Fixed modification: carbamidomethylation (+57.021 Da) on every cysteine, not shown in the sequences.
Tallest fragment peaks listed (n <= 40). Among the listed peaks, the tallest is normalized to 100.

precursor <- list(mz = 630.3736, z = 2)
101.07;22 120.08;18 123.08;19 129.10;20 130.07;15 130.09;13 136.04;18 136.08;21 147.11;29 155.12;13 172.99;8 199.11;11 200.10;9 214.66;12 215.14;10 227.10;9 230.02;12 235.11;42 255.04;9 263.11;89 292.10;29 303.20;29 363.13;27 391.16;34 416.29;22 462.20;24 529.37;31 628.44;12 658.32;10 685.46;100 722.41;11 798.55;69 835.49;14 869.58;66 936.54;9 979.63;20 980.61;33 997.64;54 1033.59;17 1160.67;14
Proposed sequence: VM[Dioxidation]QALGVLLGVK
Conf.: highly likely
PTMs: dioxidation on M2
Formula: C56H102N14O16S
Theoretical neutral mass: 1258.7319 Da
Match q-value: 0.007
Protein match: Hsp70-Hsp90 organizing protein 2 (LOC107823196, A0A1S4CVM1)
Observed mass: 1258.733 Da
Fragment annotation:
Q immonium 101.07
y1-18 129.10
y1-17 130.09
y1 147.11
int. QA 200.10
a2 235.11
b2 263.11
int. M[Dioxidation]Q 292.10
y3 303.20
int. M[Dioxidation]QA 363.13
b3 391.16
y4 416.29
b4 462.20
y5 529.37
y6 628.44
y7 685.46
y8 798.55
y9 869.58
y10-17 980.61
y10 997.64
y11 1160.67

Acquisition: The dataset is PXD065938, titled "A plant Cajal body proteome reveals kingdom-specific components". Taxon: Nicotiana benthamiana. The sample: material: leaf; extract: streptavidin-enriched biotinylated proteins; treatment: biotin labelling; method: Q Exactive HF, top7; pooled peak list. The protease used was trypsin. The software merged each recognised isotope cluster into one peak at charge 1.